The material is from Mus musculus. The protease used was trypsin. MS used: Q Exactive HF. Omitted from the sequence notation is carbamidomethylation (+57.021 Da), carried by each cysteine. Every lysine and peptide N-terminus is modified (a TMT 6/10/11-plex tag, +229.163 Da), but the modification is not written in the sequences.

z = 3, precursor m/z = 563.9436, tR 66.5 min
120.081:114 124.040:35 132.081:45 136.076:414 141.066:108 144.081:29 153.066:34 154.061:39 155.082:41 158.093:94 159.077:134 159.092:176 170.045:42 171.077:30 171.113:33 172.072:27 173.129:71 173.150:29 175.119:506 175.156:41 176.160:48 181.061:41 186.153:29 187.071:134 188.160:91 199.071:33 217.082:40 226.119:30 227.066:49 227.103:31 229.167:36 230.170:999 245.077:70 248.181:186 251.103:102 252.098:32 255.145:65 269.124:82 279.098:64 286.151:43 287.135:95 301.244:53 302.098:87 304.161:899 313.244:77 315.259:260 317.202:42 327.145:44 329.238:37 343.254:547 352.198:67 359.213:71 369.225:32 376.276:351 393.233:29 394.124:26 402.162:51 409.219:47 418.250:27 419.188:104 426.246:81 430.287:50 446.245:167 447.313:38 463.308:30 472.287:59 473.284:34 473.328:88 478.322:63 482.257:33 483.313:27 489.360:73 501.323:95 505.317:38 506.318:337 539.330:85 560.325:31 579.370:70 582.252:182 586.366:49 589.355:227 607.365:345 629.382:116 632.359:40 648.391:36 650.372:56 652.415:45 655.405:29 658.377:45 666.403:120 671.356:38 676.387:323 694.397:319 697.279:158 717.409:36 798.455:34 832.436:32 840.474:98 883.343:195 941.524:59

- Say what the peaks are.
  immonium Y	136.08
y1-NH3	158.09
int GE-CO	159.08
int IG	171.11
y1	175.12
int GE	187.07
int ED-CO	217.08
int ED-H2O	227.07
cleaved tag	230.17
int ED	245.08
int DY-CO	251.10
int DY	279.10
y2-H2O	286.15
y2-NH3	287.14
int GED	302.10
y2	304.16
a1	315.26
b1	343.25
int DYD	394.12
y3-NH3	402.16
y3	419.19
a2	478.32
b2	506.32
a3	579.37
y4	582.25
b3-H2O	589.36
b3	607.37
a4	666.40
b4-H2O	676.39
b4	694.40
y5	697.28
y7	883.34

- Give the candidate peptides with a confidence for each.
  IYTSIGEDYDER (confident, 99%)

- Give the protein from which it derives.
  Prohibitin 1 (Phb1, P67778), residues 106 to 117.

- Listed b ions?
  b1, b2, b3 and b4.

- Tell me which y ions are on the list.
  y1, y2, y3, y4, y5 and y7.

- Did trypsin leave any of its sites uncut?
  Zero.